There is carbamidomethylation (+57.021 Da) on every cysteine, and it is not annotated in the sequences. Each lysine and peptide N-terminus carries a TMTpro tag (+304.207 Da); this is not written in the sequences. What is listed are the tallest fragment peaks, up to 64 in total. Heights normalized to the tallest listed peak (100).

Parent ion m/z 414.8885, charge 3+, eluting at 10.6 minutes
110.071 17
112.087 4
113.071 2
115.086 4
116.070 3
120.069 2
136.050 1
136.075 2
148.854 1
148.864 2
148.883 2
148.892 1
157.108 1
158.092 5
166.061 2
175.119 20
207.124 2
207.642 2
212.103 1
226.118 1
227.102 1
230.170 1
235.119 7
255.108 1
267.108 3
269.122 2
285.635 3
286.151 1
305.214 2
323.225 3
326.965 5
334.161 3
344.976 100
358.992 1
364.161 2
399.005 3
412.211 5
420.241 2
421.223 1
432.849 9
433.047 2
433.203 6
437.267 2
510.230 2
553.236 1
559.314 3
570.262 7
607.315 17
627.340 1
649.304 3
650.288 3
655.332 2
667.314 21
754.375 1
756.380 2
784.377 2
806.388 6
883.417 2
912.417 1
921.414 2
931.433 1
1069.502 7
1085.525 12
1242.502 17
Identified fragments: 667.31 (y5), 175.12 (y1), 110.07 (immonium H), 570.26 (y4), 433.20 (y3), 806.39 (y6-NH3), 158.09 (y1-NH3), 412.21 (y6++), 112.09 (immonium R-NH3), 334.16 (y5++), 285.64 (y4++), 650.29 (y5-NH3), 559.31 (b2-NH3), 649.30 (y5-H2O), 420.24 (b1), 305.21 (intact tag), 364.16 (internal PHE), 553.24 (y4-NH3), 286.15 (y2-H2O), 157.11 (y1-H2O)
Candidates:
1) DRPHEER, confident
PTMs: only the fixed ones; Calculated mass: 1241.6437 Da; Mass error: -0.1 ppm; Matched intensity: 33%; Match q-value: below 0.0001; Neutral mass: 1241.644 Da; Order not fixed by the main ion series: none

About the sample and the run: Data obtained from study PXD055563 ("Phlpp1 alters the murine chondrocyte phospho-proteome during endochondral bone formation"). The sample comes from Mus musculus. The enzyme used for digestion was trypsin. Measurements were performed with Orbitrap Fusion Lumos as the instrument.